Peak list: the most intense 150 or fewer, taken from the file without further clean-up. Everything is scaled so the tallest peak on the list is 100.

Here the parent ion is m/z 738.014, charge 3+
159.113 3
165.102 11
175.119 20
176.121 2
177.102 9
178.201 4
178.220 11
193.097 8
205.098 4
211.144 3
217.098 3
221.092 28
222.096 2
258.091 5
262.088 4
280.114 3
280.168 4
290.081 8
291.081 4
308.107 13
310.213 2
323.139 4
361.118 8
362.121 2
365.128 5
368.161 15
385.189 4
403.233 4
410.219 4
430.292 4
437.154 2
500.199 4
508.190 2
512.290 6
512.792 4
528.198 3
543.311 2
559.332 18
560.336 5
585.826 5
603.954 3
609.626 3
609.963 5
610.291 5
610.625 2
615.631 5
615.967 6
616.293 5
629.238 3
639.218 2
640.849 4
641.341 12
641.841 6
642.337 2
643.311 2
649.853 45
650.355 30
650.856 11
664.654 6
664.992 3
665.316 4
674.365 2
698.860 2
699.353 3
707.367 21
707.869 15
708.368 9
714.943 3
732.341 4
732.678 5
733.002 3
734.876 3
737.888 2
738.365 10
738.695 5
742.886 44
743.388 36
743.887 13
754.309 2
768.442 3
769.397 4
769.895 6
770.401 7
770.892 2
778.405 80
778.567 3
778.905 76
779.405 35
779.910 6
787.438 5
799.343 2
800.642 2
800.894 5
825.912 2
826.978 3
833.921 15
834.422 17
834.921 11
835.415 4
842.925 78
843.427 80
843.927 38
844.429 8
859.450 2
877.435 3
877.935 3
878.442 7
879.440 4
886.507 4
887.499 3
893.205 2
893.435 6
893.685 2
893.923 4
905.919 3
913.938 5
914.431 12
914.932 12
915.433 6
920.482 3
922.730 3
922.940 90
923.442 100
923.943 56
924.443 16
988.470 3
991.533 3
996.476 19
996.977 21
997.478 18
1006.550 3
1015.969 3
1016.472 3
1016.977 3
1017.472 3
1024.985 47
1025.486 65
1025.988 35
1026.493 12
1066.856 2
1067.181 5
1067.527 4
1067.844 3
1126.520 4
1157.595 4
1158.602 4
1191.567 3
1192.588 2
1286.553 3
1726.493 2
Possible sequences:
* YGFC(cam)EAADQFHVLDEVRR (prob. 99%)
PTMs: carbamidomethylation on C4; Monoisotopic mass: 2211.0167 Da; Cleavages seen: 16 of 17; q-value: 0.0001; Taxon: Macaca mulatta; Residues whose order the peaks leave open: V16-R17
Fragment assignments: 923.442 = y15++ iso1, 922.940 = y15++, 778.405 = y13++, 843.427 = y14++ iso1, 842.925 = y14++, 778.905 = y13++ iso1, 1025.486 = y17++ iso1, 923.943 = y15++ iso2, 1024.985 = y17++, 649.853 = y10++, 742.886 = y12++, 843.927 = y14++ iso2, 743.388 = y12++ iso1, 779.405 = y13++ iso2, 1025.988 = y17++ iso2, 650.355 = y10++ iso1, 221.092 = b2, 707.367 = y11++, 996.977 = y16++ iso1, 175.119 = y1, 996.476 = y16++, 559.332 = y4, 997.478 = y16++ iso2, 834.422 = y14-H2O++ iso1, 924.443 = y15++ iso3, 368.161 = b3, 833.921 = y14-H2O++, 707.869 = y11++ iso1, 743.887 = y12++ iso2, 308.107 = int(FC(cam)), 914.932 = y15-NH3++ iso1, 641.341 = y10-NH3++, 1026.493 = y17++ iso3, 914.431 = y15-NH3++, 650.856 = y10++ iso2, 834.921 = y14-H2O++ iso2, 177.102 = int(GF-CO), 708.368 = y11++ iso2, 290.081 = int(C(cam)E), 844.429 = y14++ iso3, 193.097 = a2, 361.118 = int(C(cam)EA), 770.401 = y13-NH3++ iso1, 779.910 = y13++ iso3, 615.967 = y15+++ iso1, 769.895 = y13-NH3++, 915.433 = y15-NH3++ iso2, 641.841 = y10-NH3++ iso1, 512.290 = y8++, 664.654 = y16+++, 365.128 = int(GFC(cam)), 732.678 = parent-NH3+++ iso1, 787.438 = y6, 913.938 = y15-H2O++, 585.826 = y9++, 560.336 = y4 iso1, 615.631 = y15+++, 640.849 = y10-H2O++, 500.199 = a4, 512.792 = y8++ iso1, 262.088 = int(C(cam)E-CO), 769.397 = y13-H2O++, 732.341 = parent-NH3+++, 280.168 = y4++, 205.098 = int(GF), 835.415 = y14-H2O++ iso3, 430.292 = y3, 886.507 = y7, 1006.550 = y8-NH3, 664.992 = y16+++ iso1, 528.198 = b4, 280.114 = int(FC(cam)-CO), 222.096 = b2 iso1, 698.860 = y11-NH3++, 508.190 = int(FC(cam)EA), 674.365 = y5, 642.337 = y10-NH3++ iso2, 176.121 = y1 iso1, 362.121 = int(C(cam)EA) iso1

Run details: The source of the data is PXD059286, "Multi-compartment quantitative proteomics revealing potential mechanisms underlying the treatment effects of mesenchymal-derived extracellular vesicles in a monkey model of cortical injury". Source organism: Macaca mulatta. The sample: material: depleted plasma; health: cortical injury of primary motor cortex; time: 14 days after injury (before second infusion). The protease used was trypsin. Fragmentation: HCD; instrument: Orbitrap Fusion Lumos.